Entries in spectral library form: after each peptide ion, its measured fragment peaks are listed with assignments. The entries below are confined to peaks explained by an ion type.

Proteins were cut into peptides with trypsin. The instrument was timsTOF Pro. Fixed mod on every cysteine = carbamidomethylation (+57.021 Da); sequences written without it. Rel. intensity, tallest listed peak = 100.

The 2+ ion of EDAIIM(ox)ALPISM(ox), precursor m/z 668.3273
227.062 7 b2-H2O
245.080 3 b2
253.083 16 y2
261.125 4 int. IM(ox)
316.113 13 b3
332.162 9 int. IM(ox)A
399.224 6 y4-CH4SO
401.204 6 a4
411.192 4 b4-H2O
429.199 26 b4
445.245 10 int. AIIM(ox)
463.220 100 y4
524.268 6 b5-H2O
542.281 18 b5
625.316 6 b6-CH4SO
629.342 6 y6-H2O
671.306 10 b6-H2O
689.311 27 b6
696.355 5 b7-CH4SO
732.353 12 a7
742.338 12 b7-H2O
760.351 61 b7
794.373 10 y7
809.437 3 b8-CH4SO
855.424 5 b8-H2O
873.440 9 b8
907.450 10 y8
1083.557 5 b10
Posterior probability: 0.99